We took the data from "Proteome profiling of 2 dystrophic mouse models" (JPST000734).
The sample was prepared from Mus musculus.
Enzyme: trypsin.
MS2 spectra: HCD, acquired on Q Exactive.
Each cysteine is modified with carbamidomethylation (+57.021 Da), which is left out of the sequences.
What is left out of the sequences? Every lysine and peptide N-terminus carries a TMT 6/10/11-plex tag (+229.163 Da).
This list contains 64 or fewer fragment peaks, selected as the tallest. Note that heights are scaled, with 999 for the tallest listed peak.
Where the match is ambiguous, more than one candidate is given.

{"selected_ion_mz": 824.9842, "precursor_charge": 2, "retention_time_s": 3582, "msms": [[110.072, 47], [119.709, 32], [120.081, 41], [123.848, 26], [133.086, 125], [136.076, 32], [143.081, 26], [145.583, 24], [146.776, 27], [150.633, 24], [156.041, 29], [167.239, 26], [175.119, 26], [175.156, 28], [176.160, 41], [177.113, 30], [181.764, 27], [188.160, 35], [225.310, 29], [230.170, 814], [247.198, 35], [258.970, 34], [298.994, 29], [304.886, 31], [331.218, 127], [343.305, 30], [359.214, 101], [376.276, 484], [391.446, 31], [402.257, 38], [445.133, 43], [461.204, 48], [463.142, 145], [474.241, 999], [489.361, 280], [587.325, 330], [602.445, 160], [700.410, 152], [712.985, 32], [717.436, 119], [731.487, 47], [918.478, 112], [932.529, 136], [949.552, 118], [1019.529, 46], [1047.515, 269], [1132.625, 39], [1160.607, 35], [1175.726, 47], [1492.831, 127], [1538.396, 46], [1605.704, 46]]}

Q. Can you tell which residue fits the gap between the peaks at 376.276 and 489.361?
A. Gap: 113.085 | Match: leucine or isoleucine (L/I) | Residue mass: 113.084

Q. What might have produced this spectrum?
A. EDLIW(+31.99)EILK
Match confidence: very likely, 90%
Close rivals: none

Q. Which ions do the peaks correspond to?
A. whole tag at 230.17, a1 at 331.22, b1 at 359.21, y1 at 376.28, internal IW(+31.99)E at 461.20, b2 at 474.24, y2 at 489.36, b3 at 587.33, y3 at 602.45, b4 at 700.41, y4 at 731.49, b5 at 918.48, y5-NH3 at 932.53, y5 at 949.55, a6 at 1019.53, b6 at 1047.52, b7 at 1160.61, y7 at 1175.73

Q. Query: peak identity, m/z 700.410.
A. The annotation at m/z 700.410 is b4, which stands for the first 4 residues (EDLI), charge 1+.

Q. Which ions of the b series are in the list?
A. b1, b2, b3, b4, b5, b6 and b7.

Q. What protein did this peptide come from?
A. Serotransferrin (Tf, Q921I1), residues 279 to 287.

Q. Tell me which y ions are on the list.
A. y1, y2, y3, y4, y5 and y7.